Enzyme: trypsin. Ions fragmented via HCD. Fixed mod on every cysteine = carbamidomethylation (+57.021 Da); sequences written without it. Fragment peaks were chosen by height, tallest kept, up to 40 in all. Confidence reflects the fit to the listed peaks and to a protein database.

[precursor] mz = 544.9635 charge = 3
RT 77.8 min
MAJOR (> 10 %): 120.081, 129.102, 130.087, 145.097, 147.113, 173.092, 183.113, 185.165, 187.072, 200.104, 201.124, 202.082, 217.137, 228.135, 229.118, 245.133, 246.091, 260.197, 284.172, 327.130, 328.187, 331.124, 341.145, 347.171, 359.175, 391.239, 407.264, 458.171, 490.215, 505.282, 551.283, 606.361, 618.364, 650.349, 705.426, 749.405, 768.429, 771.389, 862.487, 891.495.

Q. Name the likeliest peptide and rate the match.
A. LDVLSNELMINMLK
How sure: very high, 99%

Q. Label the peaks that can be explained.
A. 129.10 = y1-H2O; 130.09 = y1-NH3; 147.11 = y1; 201.12 = a2; 229.12 = b2; 260.20 = y2; 328.19 = b3; 331.12 = internal SNE; 359.18 = internal MIN; 391.24 = y3; 490.22 = internal MINM; 505.28 = y4; 618.36 = y5; 749.41 = y6; 771.39 = b7; 862.49 = y7
Another precursor seems to contribute: ATPNDMIGEVAQFIK, 3+, precursor 545.28. Ions: 173.09 = b2; 407.26 = y3; 606.36 = y5; 705.43 = y6; 891.50 = y8